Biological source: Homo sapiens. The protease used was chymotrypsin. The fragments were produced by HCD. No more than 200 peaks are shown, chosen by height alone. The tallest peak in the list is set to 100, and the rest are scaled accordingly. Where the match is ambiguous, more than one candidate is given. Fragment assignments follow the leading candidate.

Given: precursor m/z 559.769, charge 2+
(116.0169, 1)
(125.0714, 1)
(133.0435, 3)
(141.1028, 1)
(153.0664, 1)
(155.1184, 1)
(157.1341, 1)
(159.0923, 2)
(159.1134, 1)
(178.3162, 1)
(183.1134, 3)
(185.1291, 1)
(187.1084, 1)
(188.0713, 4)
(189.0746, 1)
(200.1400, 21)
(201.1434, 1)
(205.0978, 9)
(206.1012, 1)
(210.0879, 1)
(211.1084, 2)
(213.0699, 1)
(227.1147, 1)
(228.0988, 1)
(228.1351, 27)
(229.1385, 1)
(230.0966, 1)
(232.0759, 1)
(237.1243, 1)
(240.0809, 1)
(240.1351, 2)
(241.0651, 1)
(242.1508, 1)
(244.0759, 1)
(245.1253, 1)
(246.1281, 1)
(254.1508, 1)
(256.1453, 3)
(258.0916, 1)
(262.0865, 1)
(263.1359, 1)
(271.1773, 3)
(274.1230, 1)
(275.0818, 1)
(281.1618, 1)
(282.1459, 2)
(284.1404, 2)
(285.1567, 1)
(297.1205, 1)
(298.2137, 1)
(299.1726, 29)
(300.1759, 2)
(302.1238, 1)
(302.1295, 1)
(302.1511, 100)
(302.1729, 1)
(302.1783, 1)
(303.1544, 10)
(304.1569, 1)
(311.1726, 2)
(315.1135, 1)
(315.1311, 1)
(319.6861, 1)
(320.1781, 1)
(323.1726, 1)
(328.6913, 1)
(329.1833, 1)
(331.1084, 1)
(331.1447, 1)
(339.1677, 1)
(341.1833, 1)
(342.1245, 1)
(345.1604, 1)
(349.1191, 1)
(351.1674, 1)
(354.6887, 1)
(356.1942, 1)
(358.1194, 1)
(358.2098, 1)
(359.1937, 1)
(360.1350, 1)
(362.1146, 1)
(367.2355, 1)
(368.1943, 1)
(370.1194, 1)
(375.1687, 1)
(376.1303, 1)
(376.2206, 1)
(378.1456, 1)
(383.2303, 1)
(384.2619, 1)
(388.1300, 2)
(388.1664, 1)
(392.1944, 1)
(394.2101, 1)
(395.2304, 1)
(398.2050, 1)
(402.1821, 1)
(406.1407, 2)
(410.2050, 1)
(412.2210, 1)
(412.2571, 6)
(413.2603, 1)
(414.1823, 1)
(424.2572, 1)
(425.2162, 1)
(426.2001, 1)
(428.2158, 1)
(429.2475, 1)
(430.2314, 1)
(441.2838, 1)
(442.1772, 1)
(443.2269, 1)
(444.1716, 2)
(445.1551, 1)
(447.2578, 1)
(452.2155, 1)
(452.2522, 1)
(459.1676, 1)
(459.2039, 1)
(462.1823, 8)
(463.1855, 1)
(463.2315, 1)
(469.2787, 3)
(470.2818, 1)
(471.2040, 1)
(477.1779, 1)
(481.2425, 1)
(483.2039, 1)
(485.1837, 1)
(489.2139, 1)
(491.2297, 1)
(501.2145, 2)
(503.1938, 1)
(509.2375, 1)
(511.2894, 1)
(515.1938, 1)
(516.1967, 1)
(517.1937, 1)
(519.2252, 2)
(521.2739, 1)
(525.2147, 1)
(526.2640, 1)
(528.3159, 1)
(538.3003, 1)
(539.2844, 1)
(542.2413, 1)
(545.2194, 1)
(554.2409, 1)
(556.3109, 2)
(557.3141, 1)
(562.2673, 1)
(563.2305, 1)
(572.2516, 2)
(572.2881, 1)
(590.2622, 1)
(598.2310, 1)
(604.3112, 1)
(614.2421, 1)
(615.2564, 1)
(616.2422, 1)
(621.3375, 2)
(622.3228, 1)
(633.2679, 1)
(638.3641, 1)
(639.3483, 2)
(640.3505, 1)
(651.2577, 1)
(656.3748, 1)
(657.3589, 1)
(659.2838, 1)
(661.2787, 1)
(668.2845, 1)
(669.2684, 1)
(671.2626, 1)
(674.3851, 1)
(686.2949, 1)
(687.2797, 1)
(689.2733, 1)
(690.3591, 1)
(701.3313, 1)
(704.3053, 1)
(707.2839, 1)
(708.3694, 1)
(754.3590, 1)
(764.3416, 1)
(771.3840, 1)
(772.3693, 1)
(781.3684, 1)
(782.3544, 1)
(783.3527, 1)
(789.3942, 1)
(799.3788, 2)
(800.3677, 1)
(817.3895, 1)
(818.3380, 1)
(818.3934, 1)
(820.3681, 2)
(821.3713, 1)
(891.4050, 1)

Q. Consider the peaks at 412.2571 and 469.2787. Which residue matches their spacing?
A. That is a gap of 57.0216, so it matches glycine (G) (residue mass 57.0215).

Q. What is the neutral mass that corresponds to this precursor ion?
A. By the relation M = (m/z − 1.00728) × 2, M is 1117.523 Da.

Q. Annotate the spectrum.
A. 205.0978 (y1 +W), 302.1511 (y2 +P), 462.1823 (y3 +C[Carbamidomethyl]), 563.2305 (y4 +T), 707.2839 (y6 +GS), 820.3681 (y7 +I), 891.4050 (y8 +A), 228.1351 (b2 +NL), 299.1726 (b3 +A), 412.2571 (b4 +I), 469.2787 (b5 +G), 556.3109 (b6 +S), 657.3589 (b7 +T), 817.3895 (b8 +C[Carbamidomethyl]), 284.1404 (y2-H2O), 444.1716 (y3-H2O), 545.2194 (y4-H2O), 689.2733 (y6-H2O), 211.1084 (b2-NH3), 281.1618 (b3-H2O), 282.1459 (b3-NH3), 395.2304 (b4-NH3), 452.2522 (b5-NH3), 538.3003 (b6-H2O), 539.2844 (b6-NH3), 639.3483 (b7-H2O), 799.3788 (b8-H2O), 800.3677 (b8-NH3), 200.1400 (a2), 271.1773 (a3), 384.2619 (a4), 441.2838 (a5), 528.3159 (a6), 789.3942 (a8), 157.1341 (int. LA-CO), 185.1291 (int. LA), 230.0966 (int. C[Carbamidomethyl]P-CO), 242.1508 (int. AIG), 244.0759 (int. TC[Carbamidomethyl]-H2O), 258.0916 (int. C[Carbamidomethyl]P), 262.0865 (int. TC[Carbamidomethyl]), 298.2137 (int. LAI), 329.1833 (int. AIGS), 331.1084 (int. STC[Carbamidomethyl]-H2O), 349.1191 (int. STC[Carbamidomethyl]), 359.1937 (int. IGST), 406.1407 (int. GSTC[Carbamidomethyl]), 133.0435 (immonium C(cam)), 159.0923 (immonium W), 201.1434 (a2 isotope), 206.1012 (y1 isotope), 229.1385 (b2 isotope), 300.1759 (b3 isotope), 303.1544 (y2 isotope), 304.1569 (y2 2nd isotope), 413.2603 (b4 isotope), 463.1855 (y3 isotope), 470.2818 (b5 isotope), 557.3141 (b6 isotope), 640.3505 (b7-H2O isotope), 818.3934 (b8 isotope), 821.3713 (y7 isotope)

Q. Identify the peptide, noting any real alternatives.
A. NLAIGSTC[Carbamidomethyl]PW, 0.99

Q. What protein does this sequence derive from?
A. Protein AMBP (AMBP, P02760), residues 46 to 55.